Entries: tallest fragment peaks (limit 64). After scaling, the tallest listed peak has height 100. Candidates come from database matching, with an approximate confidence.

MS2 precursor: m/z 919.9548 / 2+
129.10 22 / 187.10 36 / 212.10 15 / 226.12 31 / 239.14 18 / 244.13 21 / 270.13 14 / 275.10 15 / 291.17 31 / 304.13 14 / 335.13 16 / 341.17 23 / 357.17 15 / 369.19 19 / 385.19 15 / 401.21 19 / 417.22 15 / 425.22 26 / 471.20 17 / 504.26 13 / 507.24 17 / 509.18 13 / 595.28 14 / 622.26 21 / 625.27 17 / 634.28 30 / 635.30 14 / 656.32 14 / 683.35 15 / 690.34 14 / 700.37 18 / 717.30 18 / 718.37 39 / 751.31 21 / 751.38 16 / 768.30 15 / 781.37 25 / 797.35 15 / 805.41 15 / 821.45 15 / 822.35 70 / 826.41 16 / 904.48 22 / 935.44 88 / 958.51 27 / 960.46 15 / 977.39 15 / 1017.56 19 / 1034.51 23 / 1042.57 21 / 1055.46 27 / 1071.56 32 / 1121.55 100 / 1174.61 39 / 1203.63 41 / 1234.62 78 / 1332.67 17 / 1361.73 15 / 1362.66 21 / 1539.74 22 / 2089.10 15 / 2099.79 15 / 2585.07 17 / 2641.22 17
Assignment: DVFDKLSVIAEDSESGK (confident)
Mods: none
Theoretical neutral mass: 1837.8945 Da
Backbone bonds with an ion: 9 of 16
From protein: Interleukin-10 receptor subunit beta (IL10RB, Q08334)
Location: 290-306
Taxon: Homo sapiens
Observed mass: 1837.895 Da
Residues the ladder does not order: D1-K5, S13-E14, S15-K17
Annotated peaks: 291.17: y3 | 507.24: y5 | 622.26: y6 | 751.31: y7 | 822.35: y8 | 935.44: y9 | 1034.51: y10 | 1121.55: y11 | 1234.62: y12 | 718.37: b6 | 805.41: b7 | 904.48: b8 | 1017.56: b9 | 1332.67: b12 | 700.37: b6-H2O | 1071.56: b10-NH3

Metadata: This one is from Homo sapiens. Recorded for this sample: run type: fraction series; strain: IHW09052; material: HLA-homozygous B lymphoblastoid cells; medium: RPMI with 15% fetal bovine serum and sodium pyruvate; extract: HLA-DQ-bound peptides (SPVL3 antibody affinity eluate); fraction: RP-HPLC fraction 23. Digestion protocol: none (no protease). MS used: TripleTOF 5600.